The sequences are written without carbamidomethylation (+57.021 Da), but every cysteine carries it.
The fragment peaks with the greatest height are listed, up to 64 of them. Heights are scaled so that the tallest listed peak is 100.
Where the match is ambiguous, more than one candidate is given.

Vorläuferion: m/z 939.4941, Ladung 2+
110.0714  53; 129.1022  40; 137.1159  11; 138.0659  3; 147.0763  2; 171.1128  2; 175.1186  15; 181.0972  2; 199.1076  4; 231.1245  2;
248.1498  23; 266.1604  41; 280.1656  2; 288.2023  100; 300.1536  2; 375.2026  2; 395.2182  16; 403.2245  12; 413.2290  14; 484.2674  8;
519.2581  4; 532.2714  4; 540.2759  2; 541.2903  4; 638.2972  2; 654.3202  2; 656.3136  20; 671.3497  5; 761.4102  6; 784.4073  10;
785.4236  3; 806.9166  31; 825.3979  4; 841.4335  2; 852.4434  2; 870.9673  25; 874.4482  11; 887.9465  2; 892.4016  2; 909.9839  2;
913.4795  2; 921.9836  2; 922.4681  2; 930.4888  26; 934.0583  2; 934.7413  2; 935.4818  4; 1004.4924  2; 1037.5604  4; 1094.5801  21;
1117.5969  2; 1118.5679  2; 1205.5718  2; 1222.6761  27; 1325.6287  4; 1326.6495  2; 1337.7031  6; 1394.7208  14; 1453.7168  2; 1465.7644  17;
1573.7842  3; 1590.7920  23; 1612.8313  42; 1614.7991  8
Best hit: HKFAGDKGYLTKEDLR
Assignment confidence: very high
Theoretical neutral mass: 1876.9795 Da
Matched intensity: 80%
Bond coverage: 14 of 15
Source protein: Protein S100-A10 (S100A10, P60903)
Residues: 17-32
Protein's organism: Homo sapiens
Order taken from the database: T11-K12
Peaks accounted for:
immonium H	110.07
y1	175.12
b2-H2O	248.15
b2	266.16
y2	288.20
b3-H2O	395.22
y3	403.22
b3	413.23
b4	484.27
y4	532.27
b5	541.29
b6-H2O	638.30
b6	656.31
y6	761.41
b7	784.41
y14++	806.92
b8	841.43
b15++	852.44
y15++	870.97
precursor-H2O++	930.49
b9	1004.49
y8	1037.56
y9	1094.58
y10	1222.68
y11	1337.70
y12	1394.72
y13	1465.76
b14	1590.79
y14	1612.83

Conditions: Sample species: Homo sapiens. Recorded for this sample: material: cell lysate; method: SILAC, Q Exactive; silac pair: MCF-10A vs MCF-7. Fragmentation | HCD.